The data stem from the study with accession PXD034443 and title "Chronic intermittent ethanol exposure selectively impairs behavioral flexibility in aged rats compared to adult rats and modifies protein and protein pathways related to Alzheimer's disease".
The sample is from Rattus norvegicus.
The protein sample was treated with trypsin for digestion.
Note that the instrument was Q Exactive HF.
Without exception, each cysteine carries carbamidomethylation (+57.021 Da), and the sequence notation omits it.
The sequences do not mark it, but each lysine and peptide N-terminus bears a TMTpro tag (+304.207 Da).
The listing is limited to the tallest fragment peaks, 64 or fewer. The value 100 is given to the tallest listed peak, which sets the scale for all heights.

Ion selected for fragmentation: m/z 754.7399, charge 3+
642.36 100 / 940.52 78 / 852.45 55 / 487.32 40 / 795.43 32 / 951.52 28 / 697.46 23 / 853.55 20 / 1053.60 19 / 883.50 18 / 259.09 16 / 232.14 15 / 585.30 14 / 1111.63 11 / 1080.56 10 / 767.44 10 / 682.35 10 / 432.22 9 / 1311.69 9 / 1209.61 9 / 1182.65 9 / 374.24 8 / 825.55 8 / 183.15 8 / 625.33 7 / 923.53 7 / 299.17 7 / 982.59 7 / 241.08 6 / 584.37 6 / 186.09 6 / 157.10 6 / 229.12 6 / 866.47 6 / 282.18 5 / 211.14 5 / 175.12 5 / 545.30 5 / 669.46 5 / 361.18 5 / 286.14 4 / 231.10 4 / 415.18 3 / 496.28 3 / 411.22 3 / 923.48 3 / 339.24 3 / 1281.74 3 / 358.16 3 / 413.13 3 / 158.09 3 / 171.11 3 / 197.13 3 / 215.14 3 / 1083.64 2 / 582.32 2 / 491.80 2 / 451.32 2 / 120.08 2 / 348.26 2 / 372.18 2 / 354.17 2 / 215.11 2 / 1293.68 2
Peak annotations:
175.12 → y1
232.14 → y2
361.18 → y3
432.22 → y4
545.30 → y5
642.36 → y6
883.50 → y8
940.52 → y9
1053.60 → y10
1182.65 → y11
1311.69 → y12
585.30 → b2
682.35 → b3
795.43 → b4
852.45 → b5
951.52 → b6
1080.56 → b7
1209.61 → b8
158.09 → y1-17
215.11 → y2-17
625.33 → y6-17
866.47 → y8-17
1293.68 → y12-18
487.32 → b2-98
584.37 → b3-98
697.46 → b4-98
853.55 → b6-98
982.59 → b7-98
1111.63 → b8-98
1281.74 → b10-98
767.44 → a4
923.53 → a6
157.10 → GV internal
171.11 → LG internal
183.15 → LP-28 internal
186.09 → GQ internal
211.14 → LP internal
229.12 → VE internal
231.10 → EE-28 internal
241.08 → EE-18 internal
259.09 → EE internal
282.18 → PLA internal
286.14 → GVE internal
299.17 → LGQ internal
354.17 → EEL-18 internal
358.16 → VEE internal
372.18 → EEL internal
411.22 → PLAE internal
415.18 → GVEE internal
496.28 → PLGVE internal
Best candidate: S(ph)LPLGVEELGQLPLAEGR
ID confidence: 99%
Competing matches: n/a
Formula: C91[13C]7H166N23[15N]2O33P; Error: -0.6 ppm; Share of listed intensity explained: 93%; Protein match: Regulator of G-protein signaling 14 (Rgs14, O08773); Position in protein: 218-235; Observed mass: 2261.198 Da; Order not fixed by the main ion series: S1-L2, Q11-L12